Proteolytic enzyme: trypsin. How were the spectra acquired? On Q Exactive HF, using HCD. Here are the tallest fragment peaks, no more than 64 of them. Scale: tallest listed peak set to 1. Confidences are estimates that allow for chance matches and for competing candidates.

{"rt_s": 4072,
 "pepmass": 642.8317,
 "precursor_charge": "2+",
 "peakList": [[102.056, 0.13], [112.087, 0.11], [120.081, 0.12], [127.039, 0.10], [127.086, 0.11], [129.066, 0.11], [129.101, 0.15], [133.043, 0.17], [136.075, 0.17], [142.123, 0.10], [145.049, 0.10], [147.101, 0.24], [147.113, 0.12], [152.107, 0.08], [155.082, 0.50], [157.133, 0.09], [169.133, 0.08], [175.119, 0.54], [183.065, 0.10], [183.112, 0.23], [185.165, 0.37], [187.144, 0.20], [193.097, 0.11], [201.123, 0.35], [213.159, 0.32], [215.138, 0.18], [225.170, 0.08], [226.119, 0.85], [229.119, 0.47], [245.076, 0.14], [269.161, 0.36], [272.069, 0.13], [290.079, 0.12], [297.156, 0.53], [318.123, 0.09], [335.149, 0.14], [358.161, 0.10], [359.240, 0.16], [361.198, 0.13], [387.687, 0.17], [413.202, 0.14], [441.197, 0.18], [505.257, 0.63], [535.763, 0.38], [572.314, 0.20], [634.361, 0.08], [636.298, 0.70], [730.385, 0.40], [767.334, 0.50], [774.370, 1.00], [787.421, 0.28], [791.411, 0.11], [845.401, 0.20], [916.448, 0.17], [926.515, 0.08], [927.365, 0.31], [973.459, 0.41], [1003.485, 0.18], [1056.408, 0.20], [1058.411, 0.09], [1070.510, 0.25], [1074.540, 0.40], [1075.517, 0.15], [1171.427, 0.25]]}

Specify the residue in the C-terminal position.
The residue is arginine (R).

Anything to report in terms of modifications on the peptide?
Yes, the peptide has carbamidomethylation on C8.

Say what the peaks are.
175.119 (y1), 361.198 (y2), 774.370 (y6), 387.687 (y6²⁺), 845.401 (y7), 916.448 (y8), 973.459 (y9), 1070.510 (y10), 535.763 (y10²⁺), 215.138 (b2), 187.144 (a2), 226.119 (internal-PGA), 297.156 (internal-PGAA), 112.087 (imm R-NH3), 133.043 (imm C(cam))

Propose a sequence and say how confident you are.
LTPGAAPC[+57.0215]GVWR
Chance of being right: 99%
Likely co-fragmented peptide: LDEC[+57.0215]MMGLC[+57.0215]R, 2+, precursor 642.77. Ions: 229.119 (b2), 335.149 (y2), 358.161 (b3), 505.257 (y4), 636.298 (y5), 767.334 (y6), 927.365 (y7), 1056.408 (y8), 1171.427 (y9)